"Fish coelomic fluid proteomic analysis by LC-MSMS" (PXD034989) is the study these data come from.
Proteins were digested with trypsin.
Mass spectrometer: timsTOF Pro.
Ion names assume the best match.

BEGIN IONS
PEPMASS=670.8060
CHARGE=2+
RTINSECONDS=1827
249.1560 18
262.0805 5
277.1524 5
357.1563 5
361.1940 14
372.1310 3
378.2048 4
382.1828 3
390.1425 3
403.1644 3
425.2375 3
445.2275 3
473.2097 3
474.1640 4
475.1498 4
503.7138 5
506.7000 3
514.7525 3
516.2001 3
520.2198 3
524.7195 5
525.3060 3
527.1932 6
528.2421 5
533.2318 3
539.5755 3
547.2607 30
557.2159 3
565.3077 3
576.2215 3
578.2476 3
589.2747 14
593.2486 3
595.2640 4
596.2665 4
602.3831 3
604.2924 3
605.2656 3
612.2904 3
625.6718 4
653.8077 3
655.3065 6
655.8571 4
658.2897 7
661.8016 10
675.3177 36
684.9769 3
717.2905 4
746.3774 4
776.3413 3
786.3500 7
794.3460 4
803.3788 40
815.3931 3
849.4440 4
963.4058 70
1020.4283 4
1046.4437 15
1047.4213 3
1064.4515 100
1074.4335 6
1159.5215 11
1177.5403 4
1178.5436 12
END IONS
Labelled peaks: 361.1940 [y2 +WR]; 547.2607 [y4 +GE]; 675.3177 [y5 +Q]; 803.3788 [y6 +Q]; 963.4058 [y7 +C[+57.0215]]; 1064.4515 [y8 +T]; 1177.5403 [y9 +L]; 589.2747 [y9^2]; 277.1524 [b2 +YL]; 378.2048 [b3 +T]; 794.3460 [b6 +C[+57.0215]QQ]; 473.2097 [y3-17]; 658.2897 [y5-17]; 786.3500 [y6-17]; 1046.4437 [y8-18]; 1047.4213 [y8-17]; 1159.5215 [y9-18]; 520.2198 [b4-18]; 776.3413 [b6-18]; 249.1560 [a2]; 661.8016 [p-18^2]; 372.1310 [int. TC[+57.0215]Q-18]; 390.1425 [int. TC[+57.0215]Q]
Sequences that fit: {"YLTC[+57.0215]QQGEWR": "99%"}
Modified residues: carbamidomethylation on C4; Monoisotopic mass: 1339.5979 Da; Precursor error: -0.4 ppm; Bonds covered: 7 of 9; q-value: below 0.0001; Neutral mass: 1339.597 Da; Residues the ladder does not order: G7-E8, W9-R10